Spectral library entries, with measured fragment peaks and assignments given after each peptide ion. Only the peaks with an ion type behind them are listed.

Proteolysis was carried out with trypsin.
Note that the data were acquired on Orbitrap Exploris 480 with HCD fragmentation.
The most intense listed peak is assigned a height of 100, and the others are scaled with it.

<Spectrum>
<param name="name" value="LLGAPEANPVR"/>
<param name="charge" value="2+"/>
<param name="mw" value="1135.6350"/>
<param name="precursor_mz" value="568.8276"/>
<mz_array>102.056 143.119 171.114 175.120 199.109 199.182 226.120 227.104 227.176 242.151 284.199 327.241 355.236 391.712 427.235 556.326 685.360 765.391 782.420 853.457 910.480 1023.559</mz_array>
<intensity_array>3.88 12.57 9.29 15.86 6.65 44.46 4.11 3.90 21.18 6.09 35.52 9.42 4.30 31.13 4.31 12.37 5.47 4.70 100.00 4.54 74.90 3.55</intensity_array>
<label>"imm(E)" "int. LG-CO" "int. LG" "y(1)" "int. PE-CO" "a(2)" "int. GAP" "int. PE" "b(2)" "int. LGA" "b(3)" "a(4)" "b(4)" "y(7)^2" "y(8)^2" "y(5)" "y(6)" "y(7)-NH3" "y(7)" "y(8)" "y(9)" "y(10)"</label>
</Spectrum>
How sure: 99%

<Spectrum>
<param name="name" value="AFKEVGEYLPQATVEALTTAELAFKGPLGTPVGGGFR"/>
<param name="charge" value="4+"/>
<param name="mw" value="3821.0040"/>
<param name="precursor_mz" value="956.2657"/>
<mz_array>226.121 297.159 575.319 689.378 708.870 709.373 730.908 761.389 787.455 851.971 867.445 887.491 924.458 929.182 938.015 988.553 1037.532 1045.085 1057.596 1114.596 1136.100 1136.619 1145.113 1194.654 1242.703 1245.191 1262.649 1280.693</mz_array>
<intensity_array>48.65 16.63 16.83 38.86 17.00 18.66 31.73 26.03 23.44 27.22 17.48 44.43 27.46 33.08 49.23 68.06 100.00 57.39 23.14 80.94 20.86 20.04 82.31 20.37 26.19 24.19 19.90 18.88</intensity_array>
<label>"int. PQ" "int. PQA" "b(5)" "y(7)" "b(13)-H2O^2" "b(13)-H2O^2 iso1" "y(15)^2" "b(7)" "y(16)^2" "y(17)^2" "b(16)^2" "y(18)^2" "b(8)" "y(28)^3" "y(19)^2" "y(20)^2" "b(9)" "y(21)^2" "y(11)" "y(12)" "y(23)-H2O^2" "y(23)-NH3^2" "y(23)^2" "y(24)^2" "y(13)" "y(25)^2" "b(11)" "y(26)^2"</label>
</Spectrum>
How sure: 99%

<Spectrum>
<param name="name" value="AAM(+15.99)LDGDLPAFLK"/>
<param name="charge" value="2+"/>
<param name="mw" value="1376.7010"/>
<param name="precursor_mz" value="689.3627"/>
<mz_array>104.053 115.087 120.082 129.103 143.082 147.114 226.120 260.198 290.120 316.169 403.200 407.270 454.232 518.228 575.359 586.327 618.327 657.359 860.496 975.521 1088.607 1235.640</mz_array>
<intensity_array>10.41 22.96 44.92 69.14 20.42 23.10 15.25 20.69 69.48 11.79 10.63 22.51 11.12 9.80 97.51 22.46 12.26 22.23 61.43 100.00 77.83 9.95</intensity_array>
<label>"imm(M)" "a(2)" "imm(F)" "y(1)-H2O" "b(2)" "y(1)" "b(3)-CH4SO" "y(2)" "b(3)" "int. PAF" "b(4)" "y(3)" "b(5)-CH4SO" "b(5)" "y(5)" "y(11)-CH4SO^2" "y(11)^2" "precursor-CH4SO^2" "y(8)" "y(9)" "y(10)" "y(11)"</label>
</Spectrum>
How sure: 99%

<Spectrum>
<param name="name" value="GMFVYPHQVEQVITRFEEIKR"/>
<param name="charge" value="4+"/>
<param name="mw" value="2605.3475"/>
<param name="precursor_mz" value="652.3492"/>
<mz_array>110.072 120.081 136.076 161.075 175.119 187.145 189.070 215.140 219.151 235.120 247.146 336.140 363.179 539.806 638.021 645.887 670.374 709.914 724.729 757.748 774.442 806.776 815.460 823.970 824.468 888.001 956.529 1005.054 1086.590</mz_array>
<intensity_array>6.65 71.64 18.11 45.07 13.80 15.99 27.42 6.36 30.86 17.65 21.96 17.77 4.87 5.85 95.86 10.38 100.00 11.65 59.34 16.83 14.65 53.20 4.68 22.61 25.05 54.17 16.24 51.64 8.44</intensity_array>
<label>"imm(H)" "imm(F)" "imm(Y)" "a(2)" "y(1)" "int. IT-CO" "b(2)" "int. IT" "int. FV-CO" "int. PH" "int. FV" "b(3)" "int. PHQ" "y(8)^2" "y(15)^3" "y(10)^2" "y(16)^3" "y(11)^2" "y(17)^3" "y(18)^3" "y(12)^2" "y(19)^3" "y(13)-NH3^2" "y(13)^2" "y(13)^2 iso1" "y(14)^2" "y(15)^2" "y(16)^2" "y(17)^2"</label>
</Spectrum>
How sure: 99%

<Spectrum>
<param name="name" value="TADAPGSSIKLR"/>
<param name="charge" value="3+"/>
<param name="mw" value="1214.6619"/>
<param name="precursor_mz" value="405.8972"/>
<mz_array>145.098 155.083 173.093 175.120 288.122 416.300 420.260 429.267 464.787 522.300 557.813 616.420 703.448 760.471 857.528</mz_array>
<intensity_array>54.49 11.05 20.20 19.24 9.33 6.62 10.65 100.00 11.99 6.43 13.96 4.27 10.37 32.30 20.10</intensity_array>
<label>"a(2)" "b(2)-H2O" "b(2)" "y(1)" "b(3)" "y(3)" "y(8)-H2O^2" "y(8)^2" "y(9)^2" "y(10)^2" "y(11)^2" "y(5)" "y(6)" "y(7)" "y(8)"</label>
</Spectrum>
How sure: 99%

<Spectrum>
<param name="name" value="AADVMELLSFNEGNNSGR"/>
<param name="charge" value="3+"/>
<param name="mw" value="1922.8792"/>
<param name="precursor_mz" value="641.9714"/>
<mz_array>115.087 120.081 143.082 175.120 187.110 201.125 215.105 215.141 243.136 258.110 261.092 286.142 319.172 329.185 357.179 374.177 433.217 475.190 487.264 547.261 587.263 589.273 604.282 617.265 715.315 730.354 733.326 830.344 847.370 977.424 994.442 1064.455 1081.482 1194.550</mz_array>
<intensity_array>29.35 83.40 39.43 14.90 16.09 19.18 10.69 10.16 13.38 52.05 27.29 9.31 11.58 25.07 18.64 22.14 20.81 14.98 9.41 23.94 9.63 12.87 100.00 21.91 11.19 19.45 48.66 22.85 69.24 14.07 25.29 21.11 47.44 11.99</intensity_array>
<label>"a(2)" "imm(F)" "b(2)" "y(1)" "int. DV-CO" "int. LS" "int. DV" "int. EL-CO" "int. EL" "b(3)" "int. ME" "int. ADV" "y(3)" "a(4)" "b(4)" "int. MEL" "y(4)" "int. DVME" "int. MELL" "y(5)" "y(6)-NH3" "y(11)-NH3^2" "y(6)" "b(6)" "y(7)-H2O" "b(7)" "y(7)" "y(8)-NH3" "y(8)" "y(9)-NH3" "y(9)" "y(10)-NH3" "y(10)" "y(11)"</label>
</Spectrum>
How sure: 99%